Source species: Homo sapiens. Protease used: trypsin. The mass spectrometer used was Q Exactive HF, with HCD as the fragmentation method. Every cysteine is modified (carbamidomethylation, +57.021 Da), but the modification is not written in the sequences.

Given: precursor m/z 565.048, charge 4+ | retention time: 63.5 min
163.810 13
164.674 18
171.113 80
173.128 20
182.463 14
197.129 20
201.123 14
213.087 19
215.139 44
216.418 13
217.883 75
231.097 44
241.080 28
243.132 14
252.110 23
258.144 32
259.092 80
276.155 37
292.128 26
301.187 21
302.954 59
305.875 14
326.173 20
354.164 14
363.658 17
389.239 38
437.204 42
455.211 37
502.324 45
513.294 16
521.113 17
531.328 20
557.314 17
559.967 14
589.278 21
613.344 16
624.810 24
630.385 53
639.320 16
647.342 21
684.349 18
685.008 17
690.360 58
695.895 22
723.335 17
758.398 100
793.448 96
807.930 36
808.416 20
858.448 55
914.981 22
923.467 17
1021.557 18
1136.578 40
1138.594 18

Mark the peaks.
171.113 is b2; 258.144 is y2-H2O; 276.155 is y2; 389.239 is y3; 502.324 is y4; 613.344 is y5-NH3; 630.385 is y5; 758.398 is y12^2+; 793.448 is y6; 807.930 is y13^2+; 858.448 is y14^2+; 914.981 is y15^2+; 1021.557 is y8; 1136.578 is y9

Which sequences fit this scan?
GLEEITVHNKDEVYQILEK
ID confidence: firm
Next best: none

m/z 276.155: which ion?
At m/z 276.155: y2, corresponding to the last 2 residues (EK), charge 1+.